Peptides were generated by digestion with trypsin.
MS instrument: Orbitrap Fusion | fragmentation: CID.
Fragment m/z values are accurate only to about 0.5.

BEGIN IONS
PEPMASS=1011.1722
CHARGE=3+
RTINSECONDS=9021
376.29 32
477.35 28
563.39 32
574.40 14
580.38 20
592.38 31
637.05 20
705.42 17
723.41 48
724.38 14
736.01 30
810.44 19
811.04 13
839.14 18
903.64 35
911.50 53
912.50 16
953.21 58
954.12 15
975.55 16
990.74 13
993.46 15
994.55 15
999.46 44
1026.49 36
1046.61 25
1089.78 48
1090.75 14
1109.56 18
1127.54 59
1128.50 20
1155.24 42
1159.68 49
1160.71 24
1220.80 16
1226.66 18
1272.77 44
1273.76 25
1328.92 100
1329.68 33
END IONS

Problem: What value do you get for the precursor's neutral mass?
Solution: By the relation M = (m/z − 1.00728) × 3, M is 3030.495 Da.

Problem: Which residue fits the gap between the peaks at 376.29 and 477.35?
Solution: The observed gap, 101.06, agrees with the residue mass of threonine (T), 101.05.

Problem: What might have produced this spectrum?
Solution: [TMT6plex]-YGLPDSLAILSEMGEVTDGMMDTK[TMT6plex] (near certain, 99%)

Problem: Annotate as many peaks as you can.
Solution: y1 (376.29), y2 (477.35), b3 (563.39), y3-H2O (574.40), b9++ (580.38), y3 (592.38), b10++ (637.05), y4-H2O (705.42), y4 (723.41), y4 isotope (724.38), b12-H2O++ (736.01), b13++ (810.44), b14++ (839.14), b15++ (903.64), y6 (911.50), y6 isotope (912.50), b16++ (953.21), b7 (975.55), y16++ (993.46), b17-H2O++ (994.55), y7 (1026.49), b8 (1046.61), b19++ (1089.78), y8-H2O (1109.56), y8 (1127.54), y8 isotope (1128.50), b20++ (1155.24), b9 (1159.68), b9 isotope (1160.71), b21++ (1220.80), y9 (1226.66), b10 (1272.77), b10 isotope (1273.76), b23++ (1328.92)

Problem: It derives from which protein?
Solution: PAT complex subunit CCDC47 (CCDC47, Q96A33), residues 293 to 316.